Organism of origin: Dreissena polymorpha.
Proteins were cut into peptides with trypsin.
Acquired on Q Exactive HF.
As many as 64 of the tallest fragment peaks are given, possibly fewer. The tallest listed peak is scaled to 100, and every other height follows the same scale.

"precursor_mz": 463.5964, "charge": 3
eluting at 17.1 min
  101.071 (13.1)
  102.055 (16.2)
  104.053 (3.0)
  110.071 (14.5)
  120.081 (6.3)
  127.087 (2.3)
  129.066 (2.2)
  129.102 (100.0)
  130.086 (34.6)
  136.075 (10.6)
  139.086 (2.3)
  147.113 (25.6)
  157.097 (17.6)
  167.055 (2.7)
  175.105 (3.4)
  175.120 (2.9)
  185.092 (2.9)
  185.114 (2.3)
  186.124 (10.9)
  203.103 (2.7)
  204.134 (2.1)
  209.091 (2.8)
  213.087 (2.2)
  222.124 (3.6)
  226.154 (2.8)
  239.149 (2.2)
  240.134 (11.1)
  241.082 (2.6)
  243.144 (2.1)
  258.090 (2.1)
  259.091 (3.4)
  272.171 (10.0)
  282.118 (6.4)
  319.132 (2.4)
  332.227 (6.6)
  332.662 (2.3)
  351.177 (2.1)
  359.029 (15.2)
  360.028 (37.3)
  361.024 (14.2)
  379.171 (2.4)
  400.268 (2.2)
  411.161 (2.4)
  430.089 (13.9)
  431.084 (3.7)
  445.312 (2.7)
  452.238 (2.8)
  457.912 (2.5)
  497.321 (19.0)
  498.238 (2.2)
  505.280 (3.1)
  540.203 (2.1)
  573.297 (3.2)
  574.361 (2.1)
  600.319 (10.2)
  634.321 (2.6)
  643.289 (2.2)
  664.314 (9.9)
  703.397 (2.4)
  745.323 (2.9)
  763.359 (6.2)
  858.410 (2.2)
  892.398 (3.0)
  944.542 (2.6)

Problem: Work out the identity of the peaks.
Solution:
m/z 147.113: y1 +K
m/z 332.227: y3 +GK
m/z 445.312: y4 +I
m/z 574.361: y5 +E
m/z 703.397: y6 +E
m/z 944.542: y8 +QL
m/z 203.103: b2 +TT
m/z 573.297: b5 +NKQ
m/z 129.102: y1-H2O
m/z 130.086: y1-NH3
m/z 185.092: b2-H2O
m/z 175.105: a2
m/z 101.071: immonium Q
m/z 102.055: immonium E

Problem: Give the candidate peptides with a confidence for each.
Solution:
  TTNKQLEEIGKK, 99%

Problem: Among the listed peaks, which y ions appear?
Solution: y1, y3, y4, y5, y6 and y8.

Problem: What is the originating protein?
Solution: Thyroglobulin type-1 domain-containing protein (DPMN_080232, A0A9D4BTN7), residues 38 to 49.

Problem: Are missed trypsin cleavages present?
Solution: Missed cleavages: 2; C-terminal to K4 and K11.

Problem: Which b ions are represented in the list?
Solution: b2 and b5.